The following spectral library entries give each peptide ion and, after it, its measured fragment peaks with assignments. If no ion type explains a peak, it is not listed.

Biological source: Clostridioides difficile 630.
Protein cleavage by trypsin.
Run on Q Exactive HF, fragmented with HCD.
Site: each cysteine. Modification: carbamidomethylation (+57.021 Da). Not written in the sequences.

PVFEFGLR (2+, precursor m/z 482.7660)
120.081	11	immonium F
158.093	3	y1-NH3
169.134	89	a2
175.119	13	y1
197.129	27	b2
249.125	2	internal FE-CO
277.118	3	internal FE
328.197	2	y3-NH3
344.196	2	b3
345.225	2	y3
475.265	7	y4-NH3
492.293	22	y4
603.328	2	y5-H2O
621.334	18	y5
751.372	3	y6-NH3
768.405	100	y6
867.474	29	y7
ID confidence: firm, 99%